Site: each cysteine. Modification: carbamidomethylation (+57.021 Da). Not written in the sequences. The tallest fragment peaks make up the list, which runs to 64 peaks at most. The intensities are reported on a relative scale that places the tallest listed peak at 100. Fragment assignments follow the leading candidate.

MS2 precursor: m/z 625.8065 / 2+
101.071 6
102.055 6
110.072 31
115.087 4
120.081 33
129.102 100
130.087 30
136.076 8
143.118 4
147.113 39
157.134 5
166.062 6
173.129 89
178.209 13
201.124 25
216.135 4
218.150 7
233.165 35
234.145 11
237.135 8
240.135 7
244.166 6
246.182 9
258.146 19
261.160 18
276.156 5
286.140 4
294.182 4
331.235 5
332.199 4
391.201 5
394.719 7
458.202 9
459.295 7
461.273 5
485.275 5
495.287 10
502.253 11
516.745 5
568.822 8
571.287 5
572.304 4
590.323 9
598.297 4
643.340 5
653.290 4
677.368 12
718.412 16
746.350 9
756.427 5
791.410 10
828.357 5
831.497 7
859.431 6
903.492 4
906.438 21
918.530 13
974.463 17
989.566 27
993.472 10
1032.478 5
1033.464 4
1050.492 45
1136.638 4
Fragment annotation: {"129.102": "y1-H2O", "130.087": "y1-NH3", "147.113": "y1", "173.129": "a2", "201.124": "b2", "240.135": "b3-H2O", "246.182": "y2", "258.146": "b3", "459.295": "y4", "516.745": "y10-H2O(2+)", "677.368": "y6", "791.410": "y7", "906.438": "y8", "993.472": "y9", "1032.478": "y10-H2O", "1033.464": "y10-NH3", "1050.492": "y10"}
Proposed peptide: SLGSN(+0.98)NSMNVVK (90%) / SLGSNN(+0.98)SMNVVK (10%)
Positional isomers that this scan does not fully resolve.
Precursor error: +1.0 ppm; Bonds covered: 8 of 11; Order not fixed by the main ion series: S1-L2, S7-M8, N9-V10

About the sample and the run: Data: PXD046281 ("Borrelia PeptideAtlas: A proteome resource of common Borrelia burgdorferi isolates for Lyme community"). This one is from Borreliella burgdorferi. Experimental condition: run type: fraction series; strain: B31-5A4; extract: total proteome, high pH reversed-phase fractionation; fraction: fraction 11.